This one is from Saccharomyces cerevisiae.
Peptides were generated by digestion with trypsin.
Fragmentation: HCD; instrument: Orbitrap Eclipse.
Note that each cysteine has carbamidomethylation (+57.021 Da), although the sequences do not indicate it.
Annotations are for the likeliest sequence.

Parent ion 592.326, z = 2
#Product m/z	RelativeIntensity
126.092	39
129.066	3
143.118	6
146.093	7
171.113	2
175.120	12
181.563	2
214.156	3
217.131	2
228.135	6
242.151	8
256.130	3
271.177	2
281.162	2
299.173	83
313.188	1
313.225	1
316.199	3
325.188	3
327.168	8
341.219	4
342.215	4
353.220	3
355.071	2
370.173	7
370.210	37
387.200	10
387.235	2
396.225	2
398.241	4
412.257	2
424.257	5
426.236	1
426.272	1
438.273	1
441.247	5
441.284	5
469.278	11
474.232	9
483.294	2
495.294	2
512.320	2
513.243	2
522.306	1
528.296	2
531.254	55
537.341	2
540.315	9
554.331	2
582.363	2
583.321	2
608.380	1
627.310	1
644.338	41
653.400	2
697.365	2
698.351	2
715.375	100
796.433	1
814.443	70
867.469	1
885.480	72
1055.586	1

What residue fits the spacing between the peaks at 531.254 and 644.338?
Subtraction gives 113.084, which matches the residue mass of leucine or isoleucine (L/I) (113.084).

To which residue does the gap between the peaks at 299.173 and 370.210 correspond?
Subtraction gives 71.037, which matches the residue mass of alanine (A) (71.037).

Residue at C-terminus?
R, arginine.

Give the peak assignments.
175.120 y1, 387.200 y3, 474.232 y4, 531.254 y5, 644.338 y6, 715.375 y7, 814.443 y8, 885.480 y9, 1055.586 y10, 528.296 y10 2+, 129.066 b2, 299.173 b3, 370.210 b4, 469.278 b5, 540.315 b6, 653.400 b7, 370.173 y3-NH3, 513.243 y5-H2O, 627.310 y6-NH3, 697.365 y7-H2O, 698.351 y7-NH3, 796.433 y8-H2O, 867.469 y9-H2O, 281.162 b3-H2O, 522.306 b6-H2O, 271.177 a3, 342.215 a4, 441.284 a5, 512.320 a6, 583.321 prec-H2O 2+, 171.113 internal-AV, 214.156 internal-K(ac)A-CO, 228.135 internal-GK(ac), 242.151 internal-K(ac)A, 341.219 internal-K(ac)AV, 398.241 internal-GK(ac)AV, 412.257 internal-K(ac)AVA, 126.092 imm. K(ac)-NH3, 143.118 imm. K(ac)

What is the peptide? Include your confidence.
AGK(ac)AVALGSPDR
Estimated confidence: near certain, 99%